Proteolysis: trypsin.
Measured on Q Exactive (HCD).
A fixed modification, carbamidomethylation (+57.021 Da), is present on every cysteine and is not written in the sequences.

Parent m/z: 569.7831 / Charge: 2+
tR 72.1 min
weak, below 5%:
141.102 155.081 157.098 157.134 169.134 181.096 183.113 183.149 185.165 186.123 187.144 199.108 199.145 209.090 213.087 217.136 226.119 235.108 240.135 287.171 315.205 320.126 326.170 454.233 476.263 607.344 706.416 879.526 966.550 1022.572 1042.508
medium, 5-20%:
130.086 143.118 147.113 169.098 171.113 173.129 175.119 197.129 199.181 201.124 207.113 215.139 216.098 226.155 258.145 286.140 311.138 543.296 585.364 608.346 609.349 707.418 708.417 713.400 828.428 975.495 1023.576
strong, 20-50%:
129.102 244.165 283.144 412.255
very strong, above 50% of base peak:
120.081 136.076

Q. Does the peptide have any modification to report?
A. No reportable modification.

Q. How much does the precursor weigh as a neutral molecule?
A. In daltons, 1137.552, from (m/z − 1.00728) × 2.

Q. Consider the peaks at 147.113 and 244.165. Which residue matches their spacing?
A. Between the peaks lies a gap of 97.052, matching proline (P), for which the residue mass is 97.053.

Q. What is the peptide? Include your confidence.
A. YFDGIMPAPK
Estimated probability: 0.99

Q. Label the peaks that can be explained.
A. 120.081 imm(F), 129.102 y1-H2O, 130.086 y1-NH3, 136.076 imm(Y), 141.102 int PA-CO, 143.118 int GI-CO, 147.113 y1, 169.098 int PA, 171.113 int GI, 226.155 y2-H2O, 244.165 y2, 283.144 a2, 286.140 int DGI, 311.138 b2, 315.205 y3, 320.126 int FDG, 412.255 y4, 543.296 y5, 713.400 y7, 828.428 y8, 975.495 y9

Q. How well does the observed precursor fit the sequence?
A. The computed m/z is 569.7837; the error is therefore -1.1 ppm.

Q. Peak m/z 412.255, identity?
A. m/z 412.255 represents y4, namely the last 4 residues (PAPK), charge 1+.

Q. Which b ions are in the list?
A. b2.